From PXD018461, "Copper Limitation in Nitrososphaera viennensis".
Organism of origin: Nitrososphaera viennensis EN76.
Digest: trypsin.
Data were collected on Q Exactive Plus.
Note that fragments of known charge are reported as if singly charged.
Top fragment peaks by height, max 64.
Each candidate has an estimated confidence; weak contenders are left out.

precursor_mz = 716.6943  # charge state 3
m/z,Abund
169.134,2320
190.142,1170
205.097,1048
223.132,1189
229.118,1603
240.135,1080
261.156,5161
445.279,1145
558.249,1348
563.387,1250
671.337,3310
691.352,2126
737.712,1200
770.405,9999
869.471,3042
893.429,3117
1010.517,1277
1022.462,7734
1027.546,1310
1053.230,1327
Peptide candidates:
1. KANEDIVVASVEAMMDAINK: 99%
Modified residues: none
Elemental formula: C90H154N24O32S2
Theoretical neutral mass: 2147.0602 Da
Error: +0.4 ppm
Matched intensity: 80%
Organism: Nitrososphaera viennensis
Order taken from the database: K1-D5, A9-S10, A13-M14, M15-D16, A17-I18, N19-K20
Peak annotations: 261.156 -> y2, 445.279 -> y4, 691.352 -> y6, 893.429 -> y8, 1022.462 -> y9, 558.249 -> b5, 671.337 -> b6, 770.405 -> b7, 869.471 -> b8, 1027.546 -> b10, 1010.517 -> b10-NH3, 229.118 -> DI internal